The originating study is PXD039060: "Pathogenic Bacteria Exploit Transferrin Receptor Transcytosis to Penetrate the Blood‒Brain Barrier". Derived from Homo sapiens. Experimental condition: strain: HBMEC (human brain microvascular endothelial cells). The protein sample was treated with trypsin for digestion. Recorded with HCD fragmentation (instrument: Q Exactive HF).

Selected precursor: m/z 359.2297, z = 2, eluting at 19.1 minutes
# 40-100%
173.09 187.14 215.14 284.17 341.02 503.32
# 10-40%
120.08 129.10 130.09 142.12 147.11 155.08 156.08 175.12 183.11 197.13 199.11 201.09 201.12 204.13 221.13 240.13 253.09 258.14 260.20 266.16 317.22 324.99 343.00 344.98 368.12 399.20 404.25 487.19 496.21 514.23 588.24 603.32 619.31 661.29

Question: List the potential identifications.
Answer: TLVSGLK (confidence 90%) / TLVSGIK (confidence 5%)
These differ only by I and L, which have the same mass.

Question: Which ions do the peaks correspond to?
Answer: 187.14 is a2, 215.14 is b2, 503.32 is y5, 147.11 is y1, 129.10 is y1-H2O, 197.13 is b2-H2O, 130.09 is y1-NH3, 258.14 is internal SGL, 404.25 is y4, 240.13 is internal SGL-H2O, 317.22 is y3, 260.20 is y2